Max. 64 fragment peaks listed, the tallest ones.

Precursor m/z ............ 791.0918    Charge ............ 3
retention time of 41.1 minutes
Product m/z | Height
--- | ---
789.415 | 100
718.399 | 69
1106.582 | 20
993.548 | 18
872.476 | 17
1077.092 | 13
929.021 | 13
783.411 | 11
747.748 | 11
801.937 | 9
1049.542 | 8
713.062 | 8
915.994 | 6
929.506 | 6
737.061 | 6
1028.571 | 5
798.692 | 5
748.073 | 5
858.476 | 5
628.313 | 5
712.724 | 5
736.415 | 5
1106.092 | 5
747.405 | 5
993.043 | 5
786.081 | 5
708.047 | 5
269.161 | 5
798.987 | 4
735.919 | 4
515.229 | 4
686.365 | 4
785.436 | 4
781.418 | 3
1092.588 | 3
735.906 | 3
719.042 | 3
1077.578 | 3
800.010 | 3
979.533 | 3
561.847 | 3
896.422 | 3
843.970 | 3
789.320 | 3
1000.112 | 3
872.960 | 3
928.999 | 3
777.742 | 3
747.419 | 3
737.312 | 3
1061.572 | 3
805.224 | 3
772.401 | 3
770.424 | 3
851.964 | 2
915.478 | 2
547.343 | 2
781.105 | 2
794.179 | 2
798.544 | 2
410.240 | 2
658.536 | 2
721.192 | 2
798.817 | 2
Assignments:
y4 547.343
y10²⁺ 686.365
y13²⁺ +TTI 843.970
y14²⁺ +G 872.476
y15²⁺ +L 929.021
y16²⁺ +Q 993.043
y17²⁺ +A 1028.571
y18²⁺ +P 1077.092
y18³⁺ 718.399
y19³⁺ +S 747.405
b5 515.229
b6 +L 628.313
Interpretation: MSPAQLGTTIYKEFEKRKML - 0.90
Modifications: none
Elemental formula: C106H175N27O30S2
Protein match: Succinate--CoA ligase [ADP/GDP-forming] subunit alpha, mitochondrial (Suclg1, Q9WUM5)
Protein's organism: Mus musculus
Neutral mass: 2370.254 Da

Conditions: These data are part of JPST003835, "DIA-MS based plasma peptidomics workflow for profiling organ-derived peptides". The sample was obtained from Mus musculus. Recorded for this sample: material: liver; extract: endogenous peptide extract. No protease was added before measurement. Data were collected on timsTOF HT.